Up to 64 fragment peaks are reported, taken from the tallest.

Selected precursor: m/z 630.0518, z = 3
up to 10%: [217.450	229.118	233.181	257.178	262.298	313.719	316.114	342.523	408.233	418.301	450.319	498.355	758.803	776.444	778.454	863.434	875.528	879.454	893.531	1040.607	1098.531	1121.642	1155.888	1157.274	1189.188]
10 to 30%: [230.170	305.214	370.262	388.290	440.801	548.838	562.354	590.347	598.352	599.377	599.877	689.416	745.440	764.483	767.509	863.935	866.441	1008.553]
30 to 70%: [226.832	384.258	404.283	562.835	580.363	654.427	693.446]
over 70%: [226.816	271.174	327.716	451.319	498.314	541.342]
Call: [TMTpro]-VHLLLDEALQ[Deamidated]K[TMTpro]
Estimated probability: 0.99
Also possible: -
PTMs: a TMTpro tag on the N-terminus, deamidation on Q10 and a TMTpro tag on K11
Theoretical neutral mass: 1887.1326 Da
Error: +0.5 ppm
Explained intensity: 66%
Bonds covered: 10 of 10
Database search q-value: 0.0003
Source protein: Acyl-coenzyme A dehydrogenase (Bd2174, Q6ML47)
Taxon: Bdellovibrio bacteriovorus
Order not fixed by the main ion series: none
Labelled peaks: internal-LD = 229.118; b2++ = 271.174; whole tag = 305.214; internal-DEA = 316.114; b3++ = 327.716; b4++ = 384.258; b1 = 404.283; b5++ = 440.801; y1 = 451.319; b6++ = 498.314; b2 = 541.342; y2-H2O = 562.354; b7++ = 562.835; y2 = 580.363; b8++ = 598.352; b3 = 654.427; y3 = 693.446; y4 = 764.483; b4 = 767.509; y5 = 893.531; y6 = 1008.553; y7 = 1121.642

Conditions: Proteolytic enzyme: trypsin. Instrument: Orbitrap Fusion Lumos.